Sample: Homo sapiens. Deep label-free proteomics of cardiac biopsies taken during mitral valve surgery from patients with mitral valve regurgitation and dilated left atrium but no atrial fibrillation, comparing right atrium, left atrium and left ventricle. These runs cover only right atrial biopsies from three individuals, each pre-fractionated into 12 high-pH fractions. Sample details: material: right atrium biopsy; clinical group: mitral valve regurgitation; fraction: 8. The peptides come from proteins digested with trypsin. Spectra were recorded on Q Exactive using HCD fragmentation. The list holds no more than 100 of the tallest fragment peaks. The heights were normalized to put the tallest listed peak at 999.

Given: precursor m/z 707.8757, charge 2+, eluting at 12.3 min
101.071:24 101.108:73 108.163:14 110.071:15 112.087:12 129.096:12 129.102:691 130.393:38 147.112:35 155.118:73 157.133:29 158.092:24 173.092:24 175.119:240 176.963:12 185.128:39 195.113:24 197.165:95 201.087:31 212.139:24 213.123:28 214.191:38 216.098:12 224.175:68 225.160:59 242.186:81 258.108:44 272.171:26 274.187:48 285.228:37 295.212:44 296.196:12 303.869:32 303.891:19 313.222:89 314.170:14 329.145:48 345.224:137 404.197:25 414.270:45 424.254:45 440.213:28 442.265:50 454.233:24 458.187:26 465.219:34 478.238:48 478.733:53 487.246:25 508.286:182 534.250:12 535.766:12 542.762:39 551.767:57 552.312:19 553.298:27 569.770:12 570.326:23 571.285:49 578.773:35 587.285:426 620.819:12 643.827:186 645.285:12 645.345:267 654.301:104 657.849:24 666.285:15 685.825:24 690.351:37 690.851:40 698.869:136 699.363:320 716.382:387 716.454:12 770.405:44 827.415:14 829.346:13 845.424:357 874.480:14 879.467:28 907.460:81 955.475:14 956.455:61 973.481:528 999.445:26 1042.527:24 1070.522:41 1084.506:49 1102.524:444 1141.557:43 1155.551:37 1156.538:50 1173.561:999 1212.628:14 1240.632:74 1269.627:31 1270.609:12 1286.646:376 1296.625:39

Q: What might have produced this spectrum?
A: KLAEQEAHYAVR
Match confidence: almost certain
Close rivals: none

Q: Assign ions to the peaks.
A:
1173.561,y10
973.481,y8
1102.524,y9
587.285,y10 2+
716.382,y6
1286.646,y11
845.424,y7
699.363,b6
645.345,y5
175.119,y1
643.827,y11 2+
508.286,y4
345.224,y3
698.869,p-H2O 2+
313.222,b3
242.186,b2
907.460,b8
1240.632,b11
101.108,a1
224.175,b2-H2O
956.455,y8-NH3
225.160,b2-NH3
551.767,y9 2+
478.733,y8-NH3 2+
1156.538,y10-NH3
442.265,b4
571.285,b10 2+
1084.506,y9-H2O
274.187,y2
478.238,y8-H2O 2+
329.145,int AEQ
414.270,a4
424.254,b4-H2O
295.212,b3-H2O
258.108,int EQ
770.405,b7
1141.557,b10
1070.522,b9
185.128,int LA
542.762,y9-H2O 2+
214.191,a2
285.228,a3
1155.551,y10-H2O
578.773,y10-NH3 2+
201.087,int AE
1269.627,y11-NH3
157.133,int LA-CO
879.467,a8
553.298,b5-NH3
458.187,int AEQE
487.246,y8 2+
173.092,int AE-CO
454.233,b8 2+
101.071,immonium Q
158.092,y1-NH3
1042.527,a9
570.326,b5
552.312,b5-H2O
110.071,immonium H
1212.628,a11
827.415,y7-H2O
955.475,y8-H2O
314.170,int LAE
296.196,b3-NH3
535.766,b9 2+
112.087,immonium R-NH3
620.819,b11 2+

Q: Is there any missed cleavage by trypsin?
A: 1 in total, after K1.

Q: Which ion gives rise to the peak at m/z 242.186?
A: The identity of the m/z 242.186 peak is b2: the first 2 residues (KL), charge 1+.

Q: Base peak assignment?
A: The signal at m/z 1173.561 corresponds to y10, namely the last 10 residues (AEQEAHYAVR), charge 1+.